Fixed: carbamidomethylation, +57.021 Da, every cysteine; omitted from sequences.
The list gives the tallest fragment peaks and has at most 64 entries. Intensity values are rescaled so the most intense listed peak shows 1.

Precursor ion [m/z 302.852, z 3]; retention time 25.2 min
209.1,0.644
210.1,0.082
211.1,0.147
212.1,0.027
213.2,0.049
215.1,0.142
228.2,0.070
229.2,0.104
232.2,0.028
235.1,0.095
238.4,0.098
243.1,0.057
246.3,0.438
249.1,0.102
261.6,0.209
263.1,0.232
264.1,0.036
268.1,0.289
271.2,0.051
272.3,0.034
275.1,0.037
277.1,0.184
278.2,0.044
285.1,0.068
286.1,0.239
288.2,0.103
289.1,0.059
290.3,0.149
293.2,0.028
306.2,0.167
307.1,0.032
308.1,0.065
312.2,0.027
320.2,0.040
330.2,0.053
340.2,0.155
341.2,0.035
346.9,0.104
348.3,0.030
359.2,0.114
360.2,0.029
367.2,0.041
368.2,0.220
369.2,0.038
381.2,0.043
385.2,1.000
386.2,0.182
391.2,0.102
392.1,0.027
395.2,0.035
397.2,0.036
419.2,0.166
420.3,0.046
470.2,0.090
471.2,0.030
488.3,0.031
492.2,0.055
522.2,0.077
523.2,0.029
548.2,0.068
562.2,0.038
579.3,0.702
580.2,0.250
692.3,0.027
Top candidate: AHPLEIVK
Conf.: 0.99
Also possible: none
Modifications: none
Monoisotopic mass: 905.5335 Da
Intensity explained: 25%
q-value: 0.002
Organism: Bacillus subtilis
Precursor neutral mass: 905.534 Da
Assigned peaks:
209.1  b2
228.2  y2-18
229.2  y2-17
246.3  y2
288.2  b3-18
306.2  b3
359.2  y3
360.2  y3 iso1
419.2  b4
420.3  b4 iso1
488.3  y4
548.2  b5

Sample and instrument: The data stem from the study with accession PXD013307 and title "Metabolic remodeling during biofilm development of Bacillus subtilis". Sample species: Bacillus subtilis subsp. subtilis NCIB 3610 = ATCC 6051 = DSM 10. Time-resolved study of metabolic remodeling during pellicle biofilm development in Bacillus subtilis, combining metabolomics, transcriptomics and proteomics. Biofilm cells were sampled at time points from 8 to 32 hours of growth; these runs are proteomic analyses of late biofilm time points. The sample: strain: NCIB 3610; material: pellicle biofilm cells; time: 32 h. enzyme=trypsin. Fragmentation was done with HCD. Low-resolution MS/MS; allow 0.5 m/z on fragment masses.